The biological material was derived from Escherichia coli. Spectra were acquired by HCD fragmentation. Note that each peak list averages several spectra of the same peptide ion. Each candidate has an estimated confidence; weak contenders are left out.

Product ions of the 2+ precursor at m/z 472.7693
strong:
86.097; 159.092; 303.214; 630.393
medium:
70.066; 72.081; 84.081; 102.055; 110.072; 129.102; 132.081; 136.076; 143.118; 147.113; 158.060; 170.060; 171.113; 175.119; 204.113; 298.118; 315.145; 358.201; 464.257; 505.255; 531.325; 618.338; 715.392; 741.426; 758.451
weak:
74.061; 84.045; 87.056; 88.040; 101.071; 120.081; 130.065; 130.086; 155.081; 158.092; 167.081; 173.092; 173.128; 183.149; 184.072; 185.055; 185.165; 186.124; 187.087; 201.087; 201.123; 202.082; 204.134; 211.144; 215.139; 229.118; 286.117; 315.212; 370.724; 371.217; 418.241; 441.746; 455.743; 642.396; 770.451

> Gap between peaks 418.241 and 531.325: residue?
With a residue mass of 113.084, leucine or isoleucine (L/I) matches the gap of 113.084.

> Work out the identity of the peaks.
159.092 [immonium W]; 86.097 [immonium L/I]; 303.214 [y2]; 630.393 [y5]; 72.081 [immonium V]; 175.119 [y1]; 315.145 [b2]; 84.081 [immonium K-NH3]; 298.118 [b2-NH3]; 531.325 [y4]; 758.451 [y6]; 464.257 [p-NH3 2+]; 741.426 [y6-NH3]; 84.045 [immonium Q-NH3]; 88.040 [immonium D]; 101.071 [immonium Q]; 371.217 [y6-NH3 2+]; 201.123 [LD-CO internal]; 370.724 [y6-H2O 2+]; 229.118 [LD internal]; 158.092 [y1-NH3]; 418.241 [y3]

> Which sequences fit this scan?
WQVLDKR
Probability: 99%

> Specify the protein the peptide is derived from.
Catecholate siderophore receptor Fiu (fiu, P75780), residues 575 to 581.

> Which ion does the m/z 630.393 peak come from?
The ion observed at m/z 630.393 is y5. It represents the last 5 residues (VLDKR), charge 1+.

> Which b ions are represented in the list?
b2.